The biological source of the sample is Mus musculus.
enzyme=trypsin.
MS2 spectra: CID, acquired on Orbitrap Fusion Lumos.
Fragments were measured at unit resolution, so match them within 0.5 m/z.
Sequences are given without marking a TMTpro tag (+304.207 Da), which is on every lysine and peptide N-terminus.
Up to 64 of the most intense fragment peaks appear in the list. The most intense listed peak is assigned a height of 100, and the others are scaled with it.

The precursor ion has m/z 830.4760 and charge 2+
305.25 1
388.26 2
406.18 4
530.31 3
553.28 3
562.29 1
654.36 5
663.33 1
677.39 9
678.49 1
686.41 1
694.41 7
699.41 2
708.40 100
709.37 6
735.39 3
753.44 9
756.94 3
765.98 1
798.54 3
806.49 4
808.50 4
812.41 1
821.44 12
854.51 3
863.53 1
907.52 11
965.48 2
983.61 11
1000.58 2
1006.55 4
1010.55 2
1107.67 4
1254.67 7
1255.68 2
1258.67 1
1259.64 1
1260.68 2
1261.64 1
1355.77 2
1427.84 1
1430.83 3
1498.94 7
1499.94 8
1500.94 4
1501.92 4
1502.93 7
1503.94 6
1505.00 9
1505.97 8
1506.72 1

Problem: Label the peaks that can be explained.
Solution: 406.18 [b1]; 553.28 [b2]; 654.36 [b3]; 677.39 [y3]; 678.49 [y3 M+1]; 708.40 [b7^2]; 735.39 [b4-H2O]; 753.44 [b4]; 756.94 [b8^2]; 806.49 [y4]; 821.44 [parent-H2O^2]; 854.51 [b5]; 907.52 [y5]; 965.48 [b6-H2O]; 983.61 [b6]; 1006.55 [y6]; 1107.67 [y7]; 1254.67 [y8]; 1255.68 [y8 M+1]

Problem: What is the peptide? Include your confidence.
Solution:
* TFTVTEKPE - confident

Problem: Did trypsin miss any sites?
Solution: No missed sites.

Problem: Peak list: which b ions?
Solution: b1, b2, b3, b4, b5, b6, b7 and b8.

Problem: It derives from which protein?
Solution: Immunoglobulin G-binding protein G (spg, P06654, Streptococcus sp.), residues 277 to 285.